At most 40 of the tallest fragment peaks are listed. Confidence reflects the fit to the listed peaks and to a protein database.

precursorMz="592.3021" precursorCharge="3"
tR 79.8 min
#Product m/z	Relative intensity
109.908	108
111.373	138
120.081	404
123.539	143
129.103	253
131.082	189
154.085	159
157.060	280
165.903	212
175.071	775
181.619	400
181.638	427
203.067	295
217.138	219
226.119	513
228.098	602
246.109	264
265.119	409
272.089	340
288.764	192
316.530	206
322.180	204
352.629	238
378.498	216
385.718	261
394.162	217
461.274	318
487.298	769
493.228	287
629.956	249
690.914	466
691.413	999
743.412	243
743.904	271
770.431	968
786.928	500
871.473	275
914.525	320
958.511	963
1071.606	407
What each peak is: y4 = 487.298; y6 = 770.431; y6^2 = 385.718; y7 = 871.473; y8 = 958.511; y9 = 1071.606; y13^2 = 743.412; y14^2 = 786.928; b2 = 203.067; y1-H2O = 129.103; b3-H2O = 272.089; a2 = 175.071; internal SSA-H2O = 228.098; internal SSA = 246.109
First choice: DSSAETLLSTPWPSRK (confidence 0.90)
Mods: none
Explained intensity: 47%
Bond coverage: 7 of 15
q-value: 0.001
Observed mass: 1773.884 Da
Order taken from the database: D1-S2, A4-L7, P11-W12, P13-K16

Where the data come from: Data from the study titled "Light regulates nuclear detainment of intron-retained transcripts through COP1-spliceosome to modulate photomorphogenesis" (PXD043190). organism=Arabidopsis thaliana. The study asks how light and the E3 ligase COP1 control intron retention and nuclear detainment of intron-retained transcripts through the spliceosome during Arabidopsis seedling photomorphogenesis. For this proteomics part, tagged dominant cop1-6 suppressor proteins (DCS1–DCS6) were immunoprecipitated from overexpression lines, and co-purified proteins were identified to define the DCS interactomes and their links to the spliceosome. Recorded for this sample: genotype: DCS2 overexpression (YFP tag); treatment: immunoprecipitation bait DCS2 (YFP tag). Enzyme used for proteolysis: trypsin. Fragmentation by HCD; spectra measured on Orbitrap Fusion.